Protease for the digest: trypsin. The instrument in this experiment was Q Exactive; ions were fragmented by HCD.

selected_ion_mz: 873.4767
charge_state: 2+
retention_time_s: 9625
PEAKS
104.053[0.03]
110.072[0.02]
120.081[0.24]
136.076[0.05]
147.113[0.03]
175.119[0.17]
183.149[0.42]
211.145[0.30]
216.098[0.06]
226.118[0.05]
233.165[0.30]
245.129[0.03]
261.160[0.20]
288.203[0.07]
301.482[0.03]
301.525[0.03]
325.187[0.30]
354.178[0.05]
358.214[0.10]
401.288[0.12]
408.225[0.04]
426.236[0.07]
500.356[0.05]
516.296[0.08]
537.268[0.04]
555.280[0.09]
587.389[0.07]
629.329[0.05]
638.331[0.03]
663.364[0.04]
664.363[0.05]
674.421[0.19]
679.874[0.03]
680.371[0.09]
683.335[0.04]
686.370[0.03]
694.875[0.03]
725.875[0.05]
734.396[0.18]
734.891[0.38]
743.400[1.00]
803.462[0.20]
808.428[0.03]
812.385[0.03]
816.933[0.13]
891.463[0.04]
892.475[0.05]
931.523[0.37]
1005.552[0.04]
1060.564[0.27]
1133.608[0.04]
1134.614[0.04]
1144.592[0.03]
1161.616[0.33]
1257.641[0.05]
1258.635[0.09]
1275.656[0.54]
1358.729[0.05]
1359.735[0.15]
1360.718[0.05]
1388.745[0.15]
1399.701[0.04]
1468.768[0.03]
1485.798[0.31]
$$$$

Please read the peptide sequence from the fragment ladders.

With a charge of 2+, the precursor at m/z 873.4767 amounts to 1744.939 Da as a neutral molecule.

y ladder, starting at 19.018 for water plus a proton, read from the C-terminus:
y1 175.119: +156.101 = R
y2 288.203: +113.084 = L/I
y3 401.288: +113.085 = L/I
y4 500.356: +99.068 = V
y5 587.389: +87.033 = S
y6 674.421: +87.032 = S
y7 803.462: +129.041 = E
y8 931.523: +128.061 = Q
y9 1060.564: +129.041 = E
y10 1161.616: +101.052 = T
y11 1275.656: +114.040 = N
y12 1388.745: +113.089 = L/I
y13 1485.798: +97.053 = P
From the final y ion to the whole peptide (MH+): 260.15 = a gap (could be F + L/I, in either order)

The b ladder begins at 1.007 (a proton) and is read from the N-terminus:
b2 261.160: +260.153 = a gap (could be F + L/I, in either order)
b3 358.214: +97.054 = P

The steps fix [260.153 Da]PLNTEQESSVLLR, where a mass stands for residues that they leave open. Each L may be isoleucine.

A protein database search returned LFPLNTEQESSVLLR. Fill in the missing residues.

260.153 = LF (calculated 260.152)
Whole peptide: calculated 1744.936 Da, measured 1744.939.

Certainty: very high, 99%
Peak identities:
120.081: imm F
175.119: y1+
183.149: PL-CO internal
211.145: PL internal
216.098: NT internal
233.165: a2+
245.129: FP internal
261.160: b2+
288.203: y2+
325.187: PLN internal
358.214: b3+
401.288: y3+
426.236: PLNT internal
500.356: y4+
555.280: PLNTE internal
587.389: y5+
629.329: y11-H2O++
638.331: y11++
674.421: y6+
683.335: PLNTEQ internal
694.875: y12++
734.396: y13-H2O++
734.891: y13-NH3++
743.400: y13++
803.462: y7+
808.428: y14-NH3++
816.933: y14++
931.523: y8+
1060.564: y9+
1144.592: y10-NH3+
1161.616: y10+
1257.641: y11-H2O+
1258.635: y11-NH3+
1275.656: y11+
1388.745: y12+
1468.768: y13-NH3+
1485.798: y13+